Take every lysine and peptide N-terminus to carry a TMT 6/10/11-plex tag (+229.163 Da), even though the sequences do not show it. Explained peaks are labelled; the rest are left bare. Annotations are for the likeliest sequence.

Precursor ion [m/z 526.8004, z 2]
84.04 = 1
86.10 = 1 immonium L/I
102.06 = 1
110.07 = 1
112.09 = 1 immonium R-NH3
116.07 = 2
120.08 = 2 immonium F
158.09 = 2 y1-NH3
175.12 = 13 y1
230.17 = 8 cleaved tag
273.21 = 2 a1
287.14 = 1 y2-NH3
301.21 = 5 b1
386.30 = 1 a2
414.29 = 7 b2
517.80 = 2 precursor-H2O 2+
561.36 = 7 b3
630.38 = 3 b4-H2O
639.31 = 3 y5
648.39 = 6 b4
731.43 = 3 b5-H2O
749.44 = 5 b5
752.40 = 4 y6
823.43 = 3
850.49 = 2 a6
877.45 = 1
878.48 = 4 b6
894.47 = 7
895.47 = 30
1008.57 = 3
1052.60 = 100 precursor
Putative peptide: AIFSTQ(deam)R [medium] / ALTSFER [very low]

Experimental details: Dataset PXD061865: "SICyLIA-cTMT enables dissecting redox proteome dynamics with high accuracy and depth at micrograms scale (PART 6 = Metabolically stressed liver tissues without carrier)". Taxonomy: Mus musculus. The sample: strain: C57BL/6J background; material: liver; tmt channels: wild type and ob/ob mouse livers. The digesting enzyme was trypsin. The data come from Orbitrap Fusion Lumos. Peaks come from MaxQuant's processed lists, in which most multiply charged fragments are given as 1+.